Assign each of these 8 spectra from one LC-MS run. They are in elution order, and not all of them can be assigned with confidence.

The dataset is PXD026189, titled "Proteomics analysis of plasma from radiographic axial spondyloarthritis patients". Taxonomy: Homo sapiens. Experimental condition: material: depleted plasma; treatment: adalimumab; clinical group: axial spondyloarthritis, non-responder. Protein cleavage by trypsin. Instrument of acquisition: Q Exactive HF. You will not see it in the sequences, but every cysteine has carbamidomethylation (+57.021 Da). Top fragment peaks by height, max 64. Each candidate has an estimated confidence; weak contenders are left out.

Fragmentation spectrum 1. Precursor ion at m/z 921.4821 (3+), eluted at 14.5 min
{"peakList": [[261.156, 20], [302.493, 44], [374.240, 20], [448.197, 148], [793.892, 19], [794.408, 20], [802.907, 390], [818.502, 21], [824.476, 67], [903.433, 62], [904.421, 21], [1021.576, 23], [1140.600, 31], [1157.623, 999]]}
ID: KHEEDLHILHHRLELQADSSLNK (0.35)
What each peak is: 261.156 [y2]; 374.240 [y3]

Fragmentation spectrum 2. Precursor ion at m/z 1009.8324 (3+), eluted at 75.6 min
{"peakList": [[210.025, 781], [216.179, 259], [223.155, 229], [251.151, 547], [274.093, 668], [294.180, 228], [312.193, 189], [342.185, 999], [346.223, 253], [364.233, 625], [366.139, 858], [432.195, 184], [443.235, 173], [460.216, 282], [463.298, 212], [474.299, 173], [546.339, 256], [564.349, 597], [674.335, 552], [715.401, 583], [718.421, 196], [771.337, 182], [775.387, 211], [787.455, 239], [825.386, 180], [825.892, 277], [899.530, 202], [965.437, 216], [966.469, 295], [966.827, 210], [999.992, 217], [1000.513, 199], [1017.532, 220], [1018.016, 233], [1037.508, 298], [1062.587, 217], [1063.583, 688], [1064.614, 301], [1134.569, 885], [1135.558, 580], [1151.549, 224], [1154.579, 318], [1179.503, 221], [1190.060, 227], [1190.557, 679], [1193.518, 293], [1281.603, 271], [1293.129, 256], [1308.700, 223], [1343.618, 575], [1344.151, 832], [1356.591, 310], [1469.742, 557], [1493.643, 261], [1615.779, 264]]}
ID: MPITYDNGFLFIHTDKPVYTPDQ[Deamidated]SVK (0.80)
What each peak is: 674.335 [y6]; 775.387 [y7]; 1037.508 [y9]; 1134.569 [y10]; 1615.779 [y14]; 1293.129 [y22^2]; 342.185 [b3]; 443.235 [b4]; 825.892 [b14^2]; 1281.603 [b11-H2O]; 294.180 [int. PIT-H2O]; 312.193 [int. PIT]

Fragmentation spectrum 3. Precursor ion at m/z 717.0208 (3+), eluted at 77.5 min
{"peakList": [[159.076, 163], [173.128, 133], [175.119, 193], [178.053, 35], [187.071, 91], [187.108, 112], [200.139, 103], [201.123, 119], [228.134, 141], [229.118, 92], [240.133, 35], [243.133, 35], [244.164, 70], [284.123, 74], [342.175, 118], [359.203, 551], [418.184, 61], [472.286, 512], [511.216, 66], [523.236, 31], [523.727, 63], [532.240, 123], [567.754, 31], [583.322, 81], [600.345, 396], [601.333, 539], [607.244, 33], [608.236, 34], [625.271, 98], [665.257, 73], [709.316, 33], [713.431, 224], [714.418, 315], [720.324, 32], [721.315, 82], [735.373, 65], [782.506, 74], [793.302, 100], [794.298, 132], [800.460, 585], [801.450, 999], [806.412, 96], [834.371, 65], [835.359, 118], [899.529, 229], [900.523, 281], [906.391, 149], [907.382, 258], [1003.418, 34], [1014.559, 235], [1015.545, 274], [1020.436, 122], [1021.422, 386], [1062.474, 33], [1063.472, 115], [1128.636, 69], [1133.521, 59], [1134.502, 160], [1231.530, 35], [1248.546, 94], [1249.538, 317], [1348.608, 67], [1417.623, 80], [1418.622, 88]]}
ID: DAPDHQ[Deamidated]ELNLDVSLQ[Deamidated]LPSR (0.85) or DAPDHQ[Deamidated]ELNLDVSLQLPSR selected as M+1 (0.10)
Monoisotopic mass: 2148.0335 Da
Matched intensity: 67%
Protein match: Complement C3 (C3, P01024)
Protein positions: 1285-1303
What each peak is, assuming the first: 175.119 [y1]; 359.203 [y3]; 472.286 [y4]; 601.333 [y5]; 714.418 [y6]; 801.450 [y7]; 900.523 [y8]; 1015.545 [y9]; 1128.636 [y10]; 187.071 [b2]; 284.123 [b3]; 665.257 [b6]; 794.298 [b7]; 907.382 [b8]; 1021.422 [b9]; 511.216 [b9^2]; 1134.502 [b10]; 567.754 [b10^2]; 1249.538 [b11]; 625.271 [b11^2]; 1348.608 [b12]; 342.175 [y3-NH3]; 228.134 [y4-NH3^2]; 583.322 [y5-H2O]; 1003.418 [b9-H2O]; 1231.530 [b11-H2O]; 1417.623 [b13-H2O]; 1418.622 [b13-NH3]; 709.316 [b13-H2O^2]; 159.076 [a2]; 173.128 [int. SL-CO]; 187.108 [int. VS]; 201.123 [int. SL]; 229.118 [int. LD]; 243.133 [int. EL]; 608.236 [int. PDHQ[Deamidated]E]; 721.315 [int. PDHQ[Deamidated]EL]

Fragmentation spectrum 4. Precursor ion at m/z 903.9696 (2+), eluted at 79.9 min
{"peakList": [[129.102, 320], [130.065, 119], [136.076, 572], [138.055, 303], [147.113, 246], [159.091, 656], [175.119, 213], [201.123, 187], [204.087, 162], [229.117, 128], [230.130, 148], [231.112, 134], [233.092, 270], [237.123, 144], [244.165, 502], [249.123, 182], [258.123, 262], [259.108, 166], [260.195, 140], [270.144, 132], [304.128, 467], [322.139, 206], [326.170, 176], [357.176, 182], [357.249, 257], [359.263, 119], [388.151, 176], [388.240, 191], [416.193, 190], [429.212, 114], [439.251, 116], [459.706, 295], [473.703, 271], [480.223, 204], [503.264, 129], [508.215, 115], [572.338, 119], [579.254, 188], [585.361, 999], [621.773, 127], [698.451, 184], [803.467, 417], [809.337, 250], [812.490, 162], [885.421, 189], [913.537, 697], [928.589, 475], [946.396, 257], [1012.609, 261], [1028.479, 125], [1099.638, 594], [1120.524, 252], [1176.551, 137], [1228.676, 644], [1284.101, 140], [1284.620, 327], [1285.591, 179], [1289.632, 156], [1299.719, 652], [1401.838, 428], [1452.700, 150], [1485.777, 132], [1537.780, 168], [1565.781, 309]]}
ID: YSAWAESVTNLPQ[Deamidated]VIK (0.98)
Monoisotopic mass: 1805.9200 Da
Matched intensity: 53%
Protein match: Complement component C7 (C7, P10643)
Protein positions: 403-418
What each peak is: 147.113 [y1]; 260.195 [y2]; 359.263 [y3]; 585.361 [y5]; 698.451 [y6]; 812.490 [y7]; 913.537 [y8]; 1012.609 [y9]; 1099.638 [y10]; 1228.676 [y11]; 1299.719 [y12]; 1485.777 [y13]; 322.139 [b3]; 508.215 [b4]; 579.254 [b5]; 129.102 [y1-H2O]; 233.092 [b2-H2O]; 304.128 [b3-H2O]; 480.223 [a4]; 201.123 [int. VT]; 229.117 [int. Q[Deamidated]V]; 230.130 [int. AW-CO]; 258.123 [int. AW]; 326.170 [int. PQ[Deamidated]V]; 416.193 [int. SAWA]; 136.076 [Y immonium]; 159.091 [W immonium]

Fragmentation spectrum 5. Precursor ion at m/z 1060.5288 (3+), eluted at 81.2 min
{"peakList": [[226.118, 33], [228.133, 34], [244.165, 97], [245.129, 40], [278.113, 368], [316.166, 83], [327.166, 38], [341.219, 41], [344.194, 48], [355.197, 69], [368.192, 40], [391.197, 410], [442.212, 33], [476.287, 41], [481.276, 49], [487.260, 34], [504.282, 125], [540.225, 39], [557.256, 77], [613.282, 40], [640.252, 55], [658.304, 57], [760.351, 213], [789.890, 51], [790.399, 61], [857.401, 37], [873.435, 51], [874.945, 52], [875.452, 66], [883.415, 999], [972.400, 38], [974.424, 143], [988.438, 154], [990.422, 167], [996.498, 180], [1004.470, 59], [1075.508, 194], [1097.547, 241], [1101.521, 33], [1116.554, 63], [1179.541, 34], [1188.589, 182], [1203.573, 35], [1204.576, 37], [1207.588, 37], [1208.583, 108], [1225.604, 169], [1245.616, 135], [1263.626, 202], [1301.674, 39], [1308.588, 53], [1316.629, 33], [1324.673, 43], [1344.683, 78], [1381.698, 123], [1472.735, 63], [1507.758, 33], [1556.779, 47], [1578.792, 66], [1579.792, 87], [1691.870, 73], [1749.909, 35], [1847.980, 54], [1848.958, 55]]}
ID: YNILPEKEEFPFALGVQTLP[Oxidation]QTCDEPK (0.65)
What each peak is: 244.165 [y2]; 990.422 [y8]; 1225.604 [y21^2]; 278.113 [b2]; 391.197 [b3]; 504.282 [b4]; 1116.554 [b9]; 1263.626 [b10]; 1507.758 [b12]; 1578.792 [b13]; 789.890 [b13^2]; 1691.870 [b14]; 874.945 [b15^2]; 1847.980 [b16]; 355.197 [y3-H2O]; 972.400 [y8-H2O]; 658.304 [y11-NH3^2]; 487.260 [b4-NH3]; 1245.616 [b10-H2O]; 476.287 [a4]; 316.166 [int. PFA]; 341.219 [int. NIL]; 613.282 [int. PEKEE]; 760.351 [int. PEKEEF]; 875.452 [b15^2+i]; 1579.792 [b13+i]

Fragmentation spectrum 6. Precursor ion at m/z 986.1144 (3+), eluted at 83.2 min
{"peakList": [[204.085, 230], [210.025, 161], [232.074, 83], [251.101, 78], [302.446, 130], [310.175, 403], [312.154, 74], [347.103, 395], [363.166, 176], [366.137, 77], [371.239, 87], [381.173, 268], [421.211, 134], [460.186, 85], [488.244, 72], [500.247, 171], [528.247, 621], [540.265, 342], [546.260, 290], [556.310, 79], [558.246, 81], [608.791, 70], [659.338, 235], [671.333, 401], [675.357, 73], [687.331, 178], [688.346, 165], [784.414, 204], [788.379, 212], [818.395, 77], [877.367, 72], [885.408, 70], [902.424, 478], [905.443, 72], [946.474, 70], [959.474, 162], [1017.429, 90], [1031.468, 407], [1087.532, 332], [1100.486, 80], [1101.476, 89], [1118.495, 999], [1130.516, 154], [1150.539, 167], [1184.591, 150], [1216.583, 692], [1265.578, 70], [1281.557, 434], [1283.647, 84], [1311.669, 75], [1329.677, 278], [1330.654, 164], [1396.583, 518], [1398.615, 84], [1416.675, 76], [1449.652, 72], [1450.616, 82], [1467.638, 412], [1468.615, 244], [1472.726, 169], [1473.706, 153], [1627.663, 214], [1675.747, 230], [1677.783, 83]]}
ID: ELSS[Dehydrated]FIDKGQELCADYSENTFTEYK (0.40) or ELS[Dehydrated]SFIDKGQELCADYSENTFTEYK (0.25) or E[Dehydrated]LSSFIDKGQELCADYSENTFTEYK (0.20)
Protein match: Vitamin D-binding protein (GC, P02774)
Protein positions: 395-419
What each peak is, assuming the first: 310.175 [y2]; 540.265 [y4]; 687.331 [y5]; 788.379 [y6]; 902.424 [y7]; 1031.468 [y8]; 1118.495 [y9]; 1281.557 [y10]; 1396.583 [y11]; 1467.638 [y12]; 1627.663 [y13]; 546.260 [b5]; 659.338 [b6]; 959.474 [b9]; 1087.532 [b10]; 1216.583 [b11]; 608.791 [b11^2]; 1329.677 [b12]; 1675.747 [b15]; 421.211 [y3-H2O]; 885.408 [y7-NH3]; 1100.486 [y9-H2O]; 1101.476 [y9-NH3]; 1450.616 [y12-NH3]; 312.154 [b3-H2O]; 381.173 [b4-H2O]; 528.247 [b5-H2O]; 1311.669 [b12-H2O]; 232.074 [int. CA]; 251.101 [int. YS]; 347.103 [int. CAD]; 363.166 [int. NTF]; 460.186 [int. LCAD]

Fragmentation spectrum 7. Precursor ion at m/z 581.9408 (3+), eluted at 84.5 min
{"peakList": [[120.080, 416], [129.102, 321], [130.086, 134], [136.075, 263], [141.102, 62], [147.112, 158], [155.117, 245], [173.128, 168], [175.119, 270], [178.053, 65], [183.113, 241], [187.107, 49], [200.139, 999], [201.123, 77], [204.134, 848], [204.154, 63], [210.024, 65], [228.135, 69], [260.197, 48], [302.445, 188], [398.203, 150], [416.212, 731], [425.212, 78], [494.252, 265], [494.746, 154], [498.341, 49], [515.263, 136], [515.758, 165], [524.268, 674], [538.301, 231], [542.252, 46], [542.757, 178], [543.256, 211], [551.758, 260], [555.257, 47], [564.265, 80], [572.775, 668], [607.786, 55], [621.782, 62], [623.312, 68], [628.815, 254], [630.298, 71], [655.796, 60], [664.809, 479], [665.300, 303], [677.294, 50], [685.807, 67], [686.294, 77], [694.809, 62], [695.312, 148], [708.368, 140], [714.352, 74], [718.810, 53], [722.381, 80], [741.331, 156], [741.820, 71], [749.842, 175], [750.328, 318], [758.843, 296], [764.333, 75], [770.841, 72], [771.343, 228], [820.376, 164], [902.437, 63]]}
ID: NIQEYLSILTDPDGK with a calcium ion in place of two protons (+37.947 Da); the site is not settled (0.40)
What each peak is: 147.112 [y1]; 204.134 [y2]; 416.212 [y4]; 630.298 [y11^2]; 694.809 [y12^2]; 758.843 [y13^2]; 228.135 [b2]; 129.102 [y1-H2O]; 130.086 [y1-NH3]; 187.107 [y2-NH3]; 398.203 [y4-H2O]; 621.782 [y11-NH3^2]; 685.807 [y12-H2O^2]; 686.294 [y12-NH3^2]; 749.842 [y13-H2O^2]; 750.328 [y13-NH3^2]; 200.139 [a2]; 136.075 [Y immonium]

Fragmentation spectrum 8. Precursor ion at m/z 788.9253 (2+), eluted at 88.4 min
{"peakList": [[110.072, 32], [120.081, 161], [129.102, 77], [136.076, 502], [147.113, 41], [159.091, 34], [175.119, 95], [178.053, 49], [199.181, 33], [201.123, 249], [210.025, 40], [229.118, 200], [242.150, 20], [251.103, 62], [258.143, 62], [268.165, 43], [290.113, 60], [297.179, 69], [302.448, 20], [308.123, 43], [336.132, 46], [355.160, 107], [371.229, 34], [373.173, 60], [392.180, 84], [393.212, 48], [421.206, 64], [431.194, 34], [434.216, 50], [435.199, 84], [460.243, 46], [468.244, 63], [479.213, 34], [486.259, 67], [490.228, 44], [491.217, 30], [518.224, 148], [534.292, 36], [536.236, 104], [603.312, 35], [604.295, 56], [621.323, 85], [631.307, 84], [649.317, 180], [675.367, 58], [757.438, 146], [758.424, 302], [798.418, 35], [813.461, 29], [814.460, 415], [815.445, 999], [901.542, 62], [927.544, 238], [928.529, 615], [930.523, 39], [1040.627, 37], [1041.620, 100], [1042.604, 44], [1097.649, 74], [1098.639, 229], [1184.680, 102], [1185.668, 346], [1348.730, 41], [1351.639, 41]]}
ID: unknown